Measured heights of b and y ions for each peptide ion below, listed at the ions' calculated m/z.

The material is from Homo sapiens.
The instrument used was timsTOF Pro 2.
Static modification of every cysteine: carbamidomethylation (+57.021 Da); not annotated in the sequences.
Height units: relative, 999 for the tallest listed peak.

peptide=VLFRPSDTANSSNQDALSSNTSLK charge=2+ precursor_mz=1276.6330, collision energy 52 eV
-----
(649.352 299) y6
(736.384 545) y7
(849.468 353) y8
(920.505 272) y9
(1275.633 379) b12
(1277.633 999) y12
-----

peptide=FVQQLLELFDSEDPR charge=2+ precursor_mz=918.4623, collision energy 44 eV
-----
(272.172 650) y2
(387.199 547) y3
(503.261 556) b4
(516.241 679) y4
(603.273 490) y5
(616.345 386) b5
(718.300 189) y6
(729.429 679) b6
(858.472 999) b7
(865.369 679) y7
(971.556 273) b8
(978.453 339) y8
(1107.495 452) y9
(1118.625 217) b9
(1220.579 603) y10
(1461.722 349) y12
-----

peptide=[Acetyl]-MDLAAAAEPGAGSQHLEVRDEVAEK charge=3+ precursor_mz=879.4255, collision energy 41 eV
-----
(289.085 133) b2
(347.193 177) y3
(402.169 357) b3
(446.261 75) y4
(473.206 999) b4
(537.775 111) y9 2+
(544.244 473) b5
(615.281 461) b6
(662.846 210) y11 2+
(686.318 207) b7
(690.330 205) y6
(770.392 238) y13 2+
(798.902 199) y14 2+
(815.360 149) b8
(834.421 157) y15 2+
(846.388 99) b17 2+
(846.432 91) y7
(862.932 240) y16 2+
(911.458 409) y17 2+
(912.413 109) b9
(945.500 22) y8
(973.973 66) b19 2+
(975.979 210) y18 2+
(1011.498 481) y19 2+
(1047.016 419) y20 2+
(1074.543 137) y9
(1082.535 501) y21 2+
(1118.054 258) y22 2+
(1174.596 119) y23 2+
(1187.627 153) y10
(1232.109 187) y24 2+
(1245.582 175) b24 2+
(1324.686 119) y11
-----

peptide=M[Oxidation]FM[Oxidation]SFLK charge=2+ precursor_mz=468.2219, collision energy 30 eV
-----
(260.197 999) y2
(407.265 469) y3
(442.146 556) b3
(494.297 571) y4
(529.179 658) b4
(676.247 489) b5
-----

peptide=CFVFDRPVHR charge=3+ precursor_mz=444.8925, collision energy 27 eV
-----
(308.106 513) b2
(332.704 633) y5 2+
(411.246 360) y3
(461.716 524) b7 2+
(463.751 606) y7 2+
(508.299 999) y4
(513.286 988) y8 2+
(586.820 486) y9 2+
(779.427 333) y6
(926.495 366) y7
(1021.492 240) b8
-----

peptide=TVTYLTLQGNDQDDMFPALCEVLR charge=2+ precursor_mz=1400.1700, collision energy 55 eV
-----
(387.271 999) y3
(516.314 558) y4
(578.318 616) b5
(676.345 733) y5
(679.366 549) b6
(789.429 658) y6
(792.450 641) b7
(860.466 833) y7
(920.509 616) b8
(957.519 325) y8
(977.530 624) b9
(1104.587 166) y9
(1235.628 591) y10
(1350.654 358) y11
-----

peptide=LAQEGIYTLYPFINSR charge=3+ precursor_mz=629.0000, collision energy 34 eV
-----
(313.187 280) b3
(367.203 115) y6 2+
(376.194 96) y3
(442.230 107) b4
(448.735 227) y7 2+
(489.278 159) y4
(499.251 129) b5
(505.277 111) y8 2+
(612.335 204) b6
(636.346 301) y5
(637.332 111) y10 2+
(722.385 88) y12 2+
(733.399 999) y6
(775.398 77) b7
(876.446 175) b8
(896.462 134) y7
(989.530 58) b9
(1009.547 91) y8
(1110.594 50) y9
(1152.594 117) b10
(1273.658 55) y10
(1396.715 77) b12
-----

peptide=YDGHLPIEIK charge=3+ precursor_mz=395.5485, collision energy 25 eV
-----
(260.197 568) y2
(279.098 409) b2
(300.192 418) y5 2+
(389.239 386) y3
(425.263 999) y7 2+
(453.774 472) y8 2+
(473.178 767) b4
(502.324 395) y4
(511.287 877) y9 2+
(586.262 254) b5
(599.376 686) y5
(683.315 454) b6
(712.460 486) y6
(796.399 254) b7
(925.441 340) b8
-----

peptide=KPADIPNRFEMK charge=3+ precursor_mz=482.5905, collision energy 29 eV
-----
(412.219 797) b4
(575.290 607) y9 2+
(584.809 873) b10 2+
(610.808 999) y10 2+
(659.335 619) y11 2+
(824.408 759) y6
(921.461 303) y7
(1220.609 594) y10
-----